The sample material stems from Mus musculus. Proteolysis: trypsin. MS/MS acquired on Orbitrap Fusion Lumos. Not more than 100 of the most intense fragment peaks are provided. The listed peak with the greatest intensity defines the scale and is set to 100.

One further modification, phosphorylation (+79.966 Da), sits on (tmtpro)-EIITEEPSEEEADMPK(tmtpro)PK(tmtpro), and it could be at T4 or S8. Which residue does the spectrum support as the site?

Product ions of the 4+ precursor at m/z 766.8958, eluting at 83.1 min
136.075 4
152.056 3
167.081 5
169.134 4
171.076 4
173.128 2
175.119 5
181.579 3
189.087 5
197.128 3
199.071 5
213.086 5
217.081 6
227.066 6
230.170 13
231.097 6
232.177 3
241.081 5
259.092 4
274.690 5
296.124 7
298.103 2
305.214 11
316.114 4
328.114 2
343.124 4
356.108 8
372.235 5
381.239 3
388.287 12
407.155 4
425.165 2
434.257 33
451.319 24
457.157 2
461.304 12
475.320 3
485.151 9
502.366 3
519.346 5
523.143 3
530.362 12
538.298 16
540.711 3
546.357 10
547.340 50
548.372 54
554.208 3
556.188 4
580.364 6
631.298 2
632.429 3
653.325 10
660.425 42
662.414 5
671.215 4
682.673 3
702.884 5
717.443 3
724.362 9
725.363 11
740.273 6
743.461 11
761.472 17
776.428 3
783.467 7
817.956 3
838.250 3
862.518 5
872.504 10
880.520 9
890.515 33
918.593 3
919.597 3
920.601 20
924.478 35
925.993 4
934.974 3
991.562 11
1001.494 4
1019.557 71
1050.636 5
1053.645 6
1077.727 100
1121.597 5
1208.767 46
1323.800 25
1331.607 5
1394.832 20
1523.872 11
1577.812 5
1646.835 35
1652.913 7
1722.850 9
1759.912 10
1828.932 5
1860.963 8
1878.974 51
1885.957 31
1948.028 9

b4 at 761.472, b5 at 890.515 and b6 at 1019.557: consistent with S8, not with T4. Position of the modification: S8. Written out: (tmtpro)-EIITEEPS(ph)EEEADMPK(tmtpro)PK(tmtpro).

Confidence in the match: confident
Assigned peaks:
| m/z | ion |
|---|---|
| 213.086 | TE-H2O internal |
| 231.097 | TE internal |
| 241.081 | EE-H2O internal |
| 259.092 | EE internal |
| 274.690 | y2++ |
| 298.103 | EAD-H2O internal |
| 305.214 | cleaved tag |
| 316.114 | EAD internal |
| 434.257 | b1 |
| 451.319 | y1 |
| 519.346 | a2 |
| 523.143 | EEPS(ph) internal |
| 530.362 | y2-H2O |
| 547.340 | b2 |
| 548.372 | y2 |
| 632.429 | a3 |
| 660.425 | b3 |
| 682.673 | y12+++ |
| 743.461 | b4-H2O |
| 761.472 | b4 |
| 776.428 | DMPK(tmtpro) internal |
| 817.956 | y9-H2O++ |
| 862.518 | a5 |
| 872.504 | b5-H2O |
| 890.515 | b5 |
| 925.993 | y11-H3PO4++ |
| 991.562 | a6 |
| 1019.557 | b6 |
| 1077.727 | y4 |
| 1208.767 | y5 |
| 1323.800 | y6 |
| 1394.832 | y7 |
| 1523.872 | y8 |
| 1652.913 | y9 |
| 1948.028 | y12-H3PO4 |